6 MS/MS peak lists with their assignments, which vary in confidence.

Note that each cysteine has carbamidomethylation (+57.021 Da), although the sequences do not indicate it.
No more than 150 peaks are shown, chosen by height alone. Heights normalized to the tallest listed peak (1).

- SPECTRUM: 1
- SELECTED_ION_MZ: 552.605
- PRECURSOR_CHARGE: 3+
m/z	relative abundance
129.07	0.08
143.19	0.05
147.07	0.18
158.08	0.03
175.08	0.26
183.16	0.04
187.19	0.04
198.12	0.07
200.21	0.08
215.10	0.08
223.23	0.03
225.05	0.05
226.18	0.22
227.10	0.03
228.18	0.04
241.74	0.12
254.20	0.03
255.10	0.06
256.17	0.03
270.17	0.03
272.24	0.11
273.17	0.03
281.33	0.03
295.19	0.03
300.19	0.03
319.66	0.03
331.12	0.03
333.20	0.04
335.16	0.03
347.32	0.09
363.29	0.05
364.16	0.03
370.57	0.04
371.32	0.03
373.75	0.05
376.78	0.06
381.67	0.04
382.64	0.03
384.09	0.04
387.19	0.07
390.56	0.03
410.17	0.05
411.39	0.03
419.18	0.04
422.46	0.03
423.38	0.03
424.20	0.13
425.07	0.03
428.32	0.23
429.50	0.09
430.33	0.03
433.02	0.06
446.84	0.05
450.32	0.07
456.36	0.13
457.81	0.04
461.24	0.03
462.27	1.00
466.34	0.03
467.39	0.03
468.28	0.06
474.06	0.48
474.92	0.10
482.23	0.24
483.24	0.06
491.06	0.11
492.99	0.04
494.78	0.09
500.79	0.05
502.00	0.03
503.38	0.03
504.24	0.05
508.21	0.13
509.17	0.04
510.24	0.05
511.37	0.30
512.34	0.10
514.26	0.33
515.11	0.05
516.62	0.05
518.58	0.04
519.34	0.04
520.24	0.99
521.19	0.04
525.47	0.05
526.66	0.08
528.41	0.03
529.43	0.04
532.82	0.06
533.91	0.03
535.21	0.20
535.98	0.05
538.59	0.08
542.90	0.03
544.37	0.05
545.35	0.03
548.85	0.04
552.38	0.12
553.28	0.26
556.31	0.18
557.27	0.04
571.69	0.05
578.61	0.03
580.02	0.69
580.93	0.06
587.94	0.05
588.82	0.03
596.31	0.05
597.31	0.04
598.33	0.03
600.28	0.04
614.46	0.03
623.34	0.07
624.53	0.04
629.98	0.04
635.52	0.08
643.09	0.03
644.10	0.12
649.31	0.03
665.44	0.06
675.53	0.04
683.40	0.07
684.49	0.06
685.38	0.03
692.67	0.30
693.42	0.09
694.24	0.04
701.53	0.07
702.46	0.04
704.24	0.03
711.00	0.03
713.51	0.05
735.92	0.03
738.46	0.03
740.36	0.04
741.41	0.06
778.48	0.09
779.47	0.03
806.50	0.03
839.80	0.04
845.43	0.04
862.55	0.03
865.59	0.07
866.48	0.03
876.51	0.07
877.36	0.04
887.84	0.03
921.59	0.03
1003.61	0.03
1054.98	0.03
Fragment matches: y(3) +PRR at 428.32, b(3) +SSP at 272.24, y(9)-H3PO4++ at 511.37, y(10)-H3PO4++ at 580.02, y(11)-H3PO4++ at 644.10, a(2) at 147.07, y(1) or b(2) at 175.08, y(12)+++ or b(13)+++ at 494.78, precursor-H3PO4+++ at 520.24, y(3) isotope at 429.50
Possible identities: {"SSPQHSLS(ph)NPLPRR": 0.55, "SSPQHS(ph)LSNPLPRR": 0.35, "SS(ph)PQHSLSNPLPRR": 0.05}
Localization is not certain.
Neutral mass: 1654.793 Da

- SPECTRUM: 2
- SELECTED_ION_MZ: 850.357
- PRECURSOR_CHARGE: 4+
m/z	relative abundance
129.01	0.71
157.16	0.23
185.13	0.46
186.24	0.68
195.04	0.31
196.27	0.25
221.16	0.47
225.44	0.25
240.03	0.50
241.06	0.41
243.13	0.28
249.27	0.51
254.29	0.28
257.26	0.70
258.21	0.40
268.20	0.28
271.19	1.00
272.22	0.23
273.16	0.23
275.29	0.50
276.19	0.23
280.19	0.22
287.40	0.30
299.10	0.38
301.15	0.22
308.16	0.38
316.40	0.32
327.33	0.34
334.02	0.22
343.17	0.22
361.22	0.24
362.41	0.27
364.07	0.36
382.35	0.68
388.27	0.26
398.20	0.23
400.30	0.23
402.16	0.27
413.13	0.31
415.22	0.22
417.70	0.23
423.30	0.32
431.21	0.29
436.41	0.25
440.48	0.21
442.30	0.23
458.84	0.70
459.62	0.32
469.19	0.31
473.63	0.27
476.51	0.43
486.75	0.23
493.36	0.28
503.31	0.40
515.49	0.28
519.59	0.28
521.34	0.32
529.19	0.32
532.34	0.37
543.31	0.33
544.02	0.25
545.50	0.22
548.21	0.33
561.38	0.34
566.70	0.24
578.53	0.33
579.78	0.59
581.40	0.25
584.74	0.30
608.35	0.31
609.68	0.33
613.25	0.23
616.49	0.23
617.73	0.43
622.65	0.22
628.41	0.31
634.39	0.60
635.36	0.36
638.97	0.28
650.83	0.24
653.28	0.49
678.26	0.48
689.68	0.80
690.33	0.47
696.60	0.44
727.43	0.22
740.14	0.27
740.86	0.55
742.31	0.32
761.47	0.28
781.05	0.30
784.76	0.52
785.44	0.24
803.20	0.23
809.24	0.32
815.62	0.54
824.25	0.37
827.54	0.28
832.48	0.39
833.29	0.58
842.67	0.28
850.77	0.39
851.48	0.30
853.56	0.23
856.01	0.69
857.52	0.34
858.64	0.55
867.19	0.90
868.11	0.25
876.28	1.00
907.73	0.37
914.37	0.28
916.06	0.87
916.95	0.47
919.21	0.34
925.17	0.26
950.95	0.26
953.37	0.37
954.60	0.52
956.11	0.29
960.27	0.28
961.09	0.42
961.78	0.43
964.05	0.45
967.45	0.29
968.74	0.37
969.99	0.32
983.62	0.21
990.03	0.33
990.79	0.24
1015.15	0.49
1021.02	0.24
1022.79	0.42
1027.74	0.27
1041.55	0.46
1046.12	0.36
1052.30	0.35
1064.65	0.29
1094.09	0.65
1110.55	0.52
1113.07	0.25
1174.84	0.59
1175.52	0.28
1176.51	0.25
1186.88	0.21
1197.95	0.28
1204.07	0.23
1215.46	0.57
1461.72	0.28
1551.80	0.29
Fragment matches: none
Possible identities: unassigned
Neutral mass: 3397.399 Da

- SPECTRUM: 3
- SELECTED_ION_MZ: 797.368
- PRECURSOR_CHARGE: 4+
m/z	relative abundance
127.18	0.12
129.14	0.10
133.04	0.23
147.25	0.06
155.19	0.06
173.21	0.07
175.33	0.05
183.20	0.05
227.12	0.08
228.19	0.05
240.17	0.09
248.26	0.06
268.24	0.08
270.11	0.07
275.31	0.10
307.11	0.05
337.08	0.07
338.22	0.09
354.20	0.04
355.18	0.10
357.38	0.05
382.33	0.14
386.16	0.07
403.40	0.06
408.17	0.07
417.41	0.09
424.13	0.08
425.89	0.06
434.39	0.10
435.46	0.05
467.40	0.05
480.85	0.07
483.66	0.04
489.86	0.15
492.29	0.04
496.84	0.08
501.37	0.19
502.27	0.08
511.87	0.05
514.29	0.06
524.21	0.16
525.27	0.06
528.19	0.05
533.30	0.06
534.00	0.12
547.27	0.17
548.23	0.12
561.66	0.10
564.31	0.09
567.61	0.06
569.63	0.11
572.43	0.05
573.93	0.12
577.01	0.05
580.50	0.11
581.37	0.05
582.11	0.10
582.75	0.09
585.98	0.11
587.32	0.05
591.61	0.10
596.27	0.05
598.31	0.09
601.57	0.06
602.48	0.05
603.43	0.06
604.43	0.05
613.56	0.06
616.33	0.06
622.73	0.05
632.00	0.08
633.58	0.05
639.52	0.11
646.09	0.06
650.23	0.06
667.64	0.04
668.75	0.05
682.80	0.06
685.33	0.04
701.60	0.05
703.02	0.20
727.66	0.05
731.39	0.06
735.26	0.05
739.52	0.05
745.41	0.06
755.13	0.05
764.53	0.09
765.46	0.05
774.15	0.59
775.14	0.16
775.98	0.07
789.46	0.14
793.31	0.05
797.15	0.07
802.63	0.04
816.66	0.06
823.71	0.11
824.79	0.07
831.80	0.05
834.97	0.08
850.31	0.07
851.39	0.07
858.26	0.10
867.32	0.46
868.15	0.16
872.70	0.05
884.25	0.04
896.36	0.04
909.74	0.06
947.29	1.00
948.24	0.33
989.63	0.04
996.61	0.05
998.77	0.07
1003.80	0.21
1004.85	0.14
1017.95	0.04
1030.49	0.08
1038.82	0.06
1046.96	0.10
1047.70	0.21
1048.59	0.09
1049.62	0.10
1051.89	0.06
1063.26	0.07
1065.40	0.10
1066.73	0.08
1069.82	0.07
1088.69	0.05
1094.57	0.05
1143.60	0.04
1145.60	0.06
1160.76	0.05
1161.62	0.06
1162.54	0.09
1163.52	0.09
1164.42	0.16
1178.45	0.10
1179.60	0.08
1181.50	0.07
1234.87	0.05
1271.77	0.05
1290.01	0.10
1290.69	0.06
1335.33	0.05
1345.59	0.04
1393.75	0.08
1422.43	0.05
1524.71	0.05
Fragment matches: y(1) +K at 147.25, y(2) +K at 275.31, y(4) +PE at 501.37, y(6) +ET at 731.39, y(14)++ at 774.15, y(15)++ +V at 823.71, y(16)++ +S at 867.32, y(17)++ +C at 947.29, y(17)+++ at 632.00, y(18)++ +L at 1003.80, y(19)++ +S at 1046.96, b(2) +GP at 155.19, b(3) +L at 268.24, b(4) +N at 382.33, b(6) +SE at 598.31, b(11) at 1181.50, y(1)-H2O at 129.14, b(11)-NH3 at 1164.42, b(21)-H3PO4++ at 1065.40, a(2) at 127.18, a(3) at 240.17, y(4) isotope at 502.27
Possible identities: {"GPLNSES(ph)SNQSLCSVGSLSDKEVETPEKK": 0.45, "GPLNSESS(ph)NQSLCSVGSLSDKEVETPEKK": 0.40, "GPLNS(ph)ESSNQSLCSVGSLSDKEVETPEKK": 0.15}
Localization is not certain.
Neutral mass: 3185.443 Da

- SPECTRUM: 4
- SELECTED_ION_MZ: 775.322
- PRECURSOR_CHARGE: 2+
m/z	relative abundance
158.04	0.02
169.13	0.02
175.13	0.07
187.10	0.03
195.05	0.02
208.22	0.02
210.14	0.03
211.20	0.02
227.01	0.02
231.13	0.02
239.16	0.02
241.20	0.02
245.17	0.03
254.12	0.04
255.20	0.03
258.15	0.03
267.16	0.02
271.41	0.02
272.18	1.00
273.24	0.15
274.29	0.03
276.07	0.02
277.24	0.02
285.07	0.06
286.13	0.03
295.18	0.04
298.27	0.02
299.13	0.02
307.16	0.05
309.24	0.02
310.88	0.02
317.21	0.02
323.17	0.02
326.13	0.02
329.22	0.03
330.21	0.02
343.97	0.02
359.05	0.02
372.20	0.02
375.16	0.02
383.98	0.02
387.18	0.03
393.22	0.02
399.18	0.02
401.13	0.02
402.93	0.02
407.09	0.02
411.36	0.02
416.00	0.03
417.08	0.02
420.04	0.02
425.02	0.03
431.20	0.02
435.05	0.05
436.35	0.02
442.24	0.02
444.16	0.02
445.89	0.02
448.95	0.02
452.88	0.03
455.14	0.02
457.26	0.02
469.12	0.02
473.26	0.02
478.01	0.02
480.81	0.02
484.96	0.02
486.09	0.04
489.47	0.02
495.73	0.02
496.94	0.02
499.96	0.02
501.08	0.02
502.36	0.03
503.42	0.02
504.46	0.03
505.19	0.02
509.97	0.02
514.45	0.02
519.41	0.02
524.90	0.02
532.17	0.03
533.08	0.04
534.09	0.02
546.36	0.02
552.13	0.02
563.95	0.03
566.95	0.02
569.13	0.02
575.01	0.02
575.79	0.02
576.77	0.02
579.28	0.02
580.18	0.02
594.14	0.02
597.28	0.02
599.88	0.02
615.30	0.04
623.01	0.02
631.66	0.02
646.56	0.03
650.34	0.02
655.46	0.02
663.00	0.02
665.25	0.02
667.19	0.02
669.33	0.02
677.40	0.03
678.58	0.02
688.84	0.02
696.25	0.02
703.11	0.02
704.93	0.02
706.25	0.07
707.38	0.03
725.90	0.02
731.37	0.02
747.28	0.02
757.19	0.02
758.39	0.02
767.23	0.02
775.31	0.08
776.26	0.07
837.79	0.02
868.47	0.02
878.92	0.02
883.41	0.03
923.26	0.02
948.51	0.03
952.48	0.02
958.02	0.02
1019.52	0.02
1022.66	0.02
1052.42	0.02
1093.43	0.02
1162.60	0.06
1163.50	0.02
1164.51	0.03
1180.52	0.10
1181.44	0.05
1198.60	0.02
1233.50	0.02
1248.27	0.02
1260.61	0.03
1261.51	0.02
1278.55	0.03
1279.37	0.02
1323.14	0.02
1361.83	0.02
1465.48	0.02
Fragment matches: y(1) +R at 175.13, y(2) +P at 272.18, y(3) +D at 387.18, b(2) +EG at 187.10, b(3) +A at 258.15, b(8) at 883.41, b(11) +S(ph)LD at 1278.55, y(5)-NH3 at 650.34, y(6)-H3PO4 at 706.25, y(8)-H3PO4 at 948.51, b(2)-H2O at 169.13, b(5)-H2O at 486.09, b(6)-H2O at 615.30, b(9)-H3PO4 at 952.48, b(11)-H3PO4 at 1180.52, b(11)-H2O at 1260.61, y(6)-H3PO4 isotope at 707.38, b(11)-H3PO4 isotope at 1181.44, b(11)-H2O isotope at 1261.51, b(11) isotope at 1279.37
Possible identities: {"EGAMDELHS(ph)LDPR": 0.99}
Neutral mass: 1548.629 Da
Residues the ladder does not order: E1-G2, M4-H8, S9-L10

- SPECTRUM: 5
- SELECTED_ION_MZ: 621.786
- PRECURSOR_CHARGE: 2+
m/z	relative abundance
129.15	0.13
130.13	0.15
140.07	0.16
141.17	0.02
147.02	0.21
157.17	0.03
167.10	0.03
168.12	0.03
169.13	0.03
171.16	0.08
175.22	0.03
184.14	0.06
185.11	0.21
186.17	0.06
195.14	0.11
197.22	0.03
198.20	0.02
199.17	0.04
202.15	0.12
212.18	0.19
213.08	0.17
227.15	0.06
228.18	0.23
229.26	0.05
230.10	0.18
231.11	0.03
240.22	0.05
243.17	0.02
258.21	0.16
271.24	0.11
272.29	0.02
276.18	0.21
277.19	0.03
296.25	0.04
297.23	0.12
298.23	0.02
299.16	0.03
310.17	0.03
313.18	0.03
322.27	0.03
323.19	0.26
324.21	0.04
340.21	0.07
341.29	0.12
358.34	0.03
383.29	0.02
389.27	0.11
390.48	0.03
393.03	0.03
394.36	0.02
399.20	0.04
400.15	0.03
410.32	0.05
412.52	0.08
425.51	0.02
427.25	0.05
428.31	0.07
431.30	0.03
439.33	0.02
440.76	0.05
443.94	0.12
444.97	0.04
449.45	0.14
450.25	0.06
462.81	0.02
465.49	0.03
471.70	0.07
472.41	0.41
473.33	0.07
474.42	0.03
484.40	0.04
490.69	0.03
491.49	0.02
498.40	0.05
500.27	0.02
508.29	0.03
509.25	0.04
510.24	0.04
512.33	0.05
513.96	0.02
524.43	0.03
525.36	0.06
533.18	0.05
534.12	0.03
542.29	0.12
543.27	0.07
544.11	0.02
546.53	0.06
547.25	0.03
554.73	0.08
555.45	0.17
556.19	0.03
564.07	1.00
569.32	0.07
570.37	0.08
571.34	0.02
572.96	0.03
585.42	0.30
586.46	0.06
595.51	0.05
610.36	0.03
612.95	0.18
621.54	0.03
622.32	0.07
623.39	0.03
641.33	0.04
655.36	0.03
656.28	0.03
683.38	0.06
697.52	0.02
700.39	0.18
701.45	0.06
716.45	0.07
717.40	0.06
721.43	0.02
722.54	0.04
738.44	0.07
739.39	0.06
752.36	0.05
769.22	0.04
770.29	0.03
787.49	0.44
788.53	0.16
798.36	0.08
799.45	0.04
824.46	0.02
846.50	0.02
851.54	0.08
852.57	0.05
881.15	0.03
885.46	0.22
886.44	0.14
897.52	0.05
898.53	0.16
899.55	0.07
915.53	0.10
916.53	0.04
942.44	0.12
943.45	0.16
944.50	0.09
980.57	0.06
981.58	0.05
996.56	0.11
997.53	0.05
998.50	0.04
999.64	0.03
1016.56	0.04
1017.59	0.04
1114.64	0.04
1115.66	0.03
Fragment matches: y(1) +K at 147.02, y(2) +E at 276.18, y(3) +I at 389.27, y(4) +T(ph) at 570.37, y(5) +L at 683.38, y(6) +D at 798.36, y(7) +S at 885.46, b(2) +QT at 230.10, y(1)-H2O at 129.15, y(1)-NH3 at 130.13, y(2)-H2O at 258.21, y(4)-H3PO4 at 472.41, y(5)-H3PO4 at 585.42, y(6)-H3PO4 at 700.39, y(7)-H3PO4 at 787.49, y(8)-H3PO4 at 915.53, y(9)-H3PO4 at 1016.56, b(2)-H2O at 212.18, b(3)-H2O at 340.21, b(3)-NH3 at 341.29, b(4)-H2O at 427.25, b(5)-H2O at 542.29, b(6)-H2O at 655.36, a(2) at 202.15, precursor-H2O++ at 612.95, y(4)-H3PO4 isotope at 473.33, y(4) isotope at 571.34, y(5)-H3PO4 isotope at 586.46, y(6)-H3PO4 isotope at 701.45, y(7)-H3PO4 isotope at 788.53, y(6) isotope at 799.45, y(7) isotope at 886.44, y(8)-H3PO4 isotope at 916.53
Possible identities: {"QTQSDLT(ph)IEK": 0.99}
Neutral mass: 1241.557 Da
Residues the ladder does not order: Q1-T2

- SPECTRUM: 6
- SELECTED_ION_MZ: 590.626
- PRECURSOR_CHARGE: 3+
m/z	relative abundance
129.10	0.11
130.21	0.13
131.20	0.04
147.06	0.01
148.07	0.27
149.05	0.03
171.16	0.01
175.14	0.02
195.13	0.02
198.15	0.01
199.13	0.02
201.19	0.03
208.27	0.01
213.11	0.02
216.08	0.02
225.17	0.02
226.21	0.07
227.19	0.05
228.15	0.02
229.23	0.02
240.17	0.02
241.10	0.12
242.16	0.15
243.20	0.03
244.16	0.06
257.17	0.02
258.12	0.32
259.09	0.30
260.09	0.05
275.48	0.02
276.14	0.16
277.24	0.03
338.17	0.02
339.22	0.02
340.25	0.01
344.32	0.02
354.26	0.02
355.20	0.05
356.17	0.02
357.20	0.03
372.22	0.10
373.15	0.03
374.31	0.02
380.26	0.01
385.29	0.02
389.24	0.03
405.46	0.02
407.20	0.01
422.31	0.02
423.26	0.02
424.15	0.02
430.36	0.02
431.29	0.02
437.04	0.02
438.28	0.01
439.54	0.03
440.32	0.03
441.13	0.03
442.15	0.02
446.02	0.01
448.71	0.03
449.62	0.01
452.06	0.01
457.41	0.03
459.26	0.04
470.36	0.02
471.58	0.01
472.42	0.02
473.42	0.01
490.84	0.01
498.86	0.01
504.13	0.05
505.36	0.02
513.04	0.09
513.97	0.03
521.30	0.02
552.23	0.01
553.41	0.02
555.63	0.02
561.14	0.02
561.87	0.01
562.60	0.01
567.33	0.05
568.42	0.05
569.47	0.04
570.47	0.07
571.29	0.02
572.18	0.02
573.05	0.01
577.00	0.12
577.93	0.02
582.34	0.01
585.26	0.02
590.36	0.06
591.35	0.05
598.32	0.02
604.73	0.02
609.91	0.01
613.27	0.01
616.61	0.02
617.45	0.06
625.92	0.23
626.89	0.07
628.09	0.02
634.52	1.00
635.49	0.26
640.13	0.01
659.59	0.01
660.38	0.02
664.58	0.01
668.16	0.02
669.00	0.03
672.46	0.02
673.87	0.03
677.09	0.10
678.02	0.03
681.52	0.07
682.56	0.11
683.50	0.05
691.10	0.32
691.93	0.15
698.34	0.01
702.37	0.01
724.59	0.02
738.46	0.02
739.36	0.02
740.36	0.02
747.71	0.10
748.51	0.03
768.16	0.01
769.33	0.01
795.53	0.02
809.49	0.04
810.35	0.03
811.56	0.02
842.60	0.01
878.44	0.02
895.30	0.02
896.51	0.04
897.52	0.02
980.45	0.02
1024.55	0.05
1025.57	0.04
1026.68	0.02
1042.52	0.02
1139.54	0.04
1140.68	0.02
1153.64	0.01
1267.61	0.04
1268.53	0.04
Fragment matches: y(12)++ at 691.10, y(13)++ +L at 747.71, b(2) +FQ at 276.14, b(3) +L at 389.24, y(12)-H2O++ at 682.56, b(2)-H2O at 258.12, b(3)-NH3 at 372.22, b(3)-NH3 isotope at 373.15
Possible identities: {"FQLAGPVSQEPFT(ph)LR": 0.75, "FQLAGPVS(ph)QEPFTLR": 0.20}
Localization is not certain.
Neutral mass: 1768.856 Da

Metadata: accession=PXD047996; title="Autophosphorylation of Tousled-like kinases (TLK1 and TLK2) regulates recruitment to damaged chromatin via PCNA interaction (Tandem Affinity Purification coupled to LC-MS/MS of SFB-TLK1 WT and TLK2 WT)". Sample: Homo sapiens. The peptides were measured on Orbitrap Fusion. The fragment scans are low resolution (about ±0.5 m/z).